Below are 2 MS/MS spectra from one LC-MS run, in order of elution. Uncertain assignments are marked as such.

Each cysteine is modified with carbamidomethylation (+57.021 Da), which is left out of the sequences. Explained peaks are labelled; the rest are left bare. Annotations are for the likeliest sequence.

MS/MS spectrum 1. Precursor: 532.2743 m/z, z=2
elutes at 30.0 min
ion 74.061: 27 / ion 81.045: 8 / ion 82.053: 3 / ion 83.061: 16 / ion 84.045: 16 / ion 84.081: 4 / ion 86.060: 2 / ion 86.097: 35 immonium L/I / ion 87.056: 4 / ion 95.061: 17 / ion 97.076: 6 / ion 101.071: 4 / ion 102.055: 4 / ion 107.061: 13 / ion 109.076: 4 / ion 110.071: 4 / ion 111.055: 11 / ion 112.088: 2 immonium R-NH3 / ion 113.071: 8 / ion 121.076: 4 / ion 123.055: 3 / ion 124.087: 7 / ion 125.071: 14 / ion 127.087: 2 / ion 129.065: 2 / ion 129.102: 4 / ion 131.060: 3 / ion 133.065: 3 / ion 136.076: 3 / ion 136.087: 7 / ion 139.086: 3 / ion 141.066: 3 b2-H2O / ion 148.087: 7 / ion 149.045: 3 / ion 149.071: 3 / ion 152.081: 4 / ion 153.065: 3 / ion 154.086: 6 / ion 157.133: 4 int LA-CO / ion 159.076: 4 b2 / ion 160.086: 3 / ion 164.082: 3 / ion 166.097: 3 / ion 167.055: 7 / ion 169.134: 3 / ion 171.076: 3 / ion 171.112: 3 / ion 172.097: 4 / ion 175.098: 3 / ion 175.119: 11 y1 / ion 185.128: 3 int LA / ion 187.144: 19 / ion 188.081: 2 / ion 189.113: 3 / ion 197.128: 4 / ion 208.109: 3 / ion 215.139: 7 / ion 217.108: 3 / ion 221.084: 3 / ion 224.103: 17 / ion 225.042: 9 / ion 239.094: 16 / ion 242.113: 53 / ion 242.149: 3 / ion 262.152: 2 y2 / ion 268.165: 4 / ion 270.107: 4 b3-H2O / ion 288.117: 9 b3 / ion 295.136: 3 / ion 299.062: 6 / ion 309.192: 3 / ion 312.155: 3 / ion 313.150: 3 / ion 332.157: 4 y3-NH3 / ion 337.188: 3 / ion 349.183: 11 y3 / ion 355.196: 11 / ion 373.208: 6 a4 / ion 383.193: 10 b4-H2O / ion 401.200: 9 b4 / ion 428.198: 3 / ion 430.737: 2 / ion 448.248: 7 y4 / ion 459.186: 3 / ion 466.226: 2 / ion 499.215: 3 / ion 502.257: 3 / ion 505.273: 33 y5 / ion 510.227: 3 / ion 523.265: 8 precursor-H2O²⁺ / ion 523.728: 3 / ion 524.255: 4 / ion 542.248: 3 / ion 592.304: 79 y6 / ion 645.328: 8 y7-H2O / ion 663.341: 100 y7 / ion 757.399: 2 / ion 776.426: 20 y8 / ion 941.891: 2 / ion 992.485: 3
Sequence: AST(fo)LASGVSSR - fairly high, 85%
Calculated monoisotopic mass: 1062.5306 Da; Bond coverage: 9 of 10; Neutral mass: 1062.534 Da; Residues whose order the peaks leave open: A1-S2

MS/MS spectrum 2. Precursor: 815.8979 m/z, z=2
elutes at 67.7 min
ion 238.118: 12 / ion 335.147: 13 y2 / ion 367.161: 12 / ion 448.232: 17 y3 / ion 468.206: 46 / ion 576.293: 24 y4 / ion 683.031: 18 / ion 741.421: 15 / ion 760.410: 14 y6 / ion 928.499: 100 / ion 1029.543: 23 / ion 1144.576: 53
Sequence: SGPDVETPSAIQICR as its M+1 isotope - medium, 80%
Neutral mass: 1629.781 Da (M+1 peak)

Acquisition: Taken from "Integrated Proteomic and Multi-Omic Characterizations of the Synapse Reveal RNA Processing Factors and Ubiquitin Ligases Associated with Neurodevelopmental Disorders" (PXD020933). The study covers Homo sapiens and Mus musculus. Sample conditions: material: cortex; genotype: wild type; treatment: control IgG immunoprecipitation; time: adult; extract: immunoprecipitate. The enzyme used for digestion was trypsin. Spectra were recorded on Q Exactive using HCD fragmentation.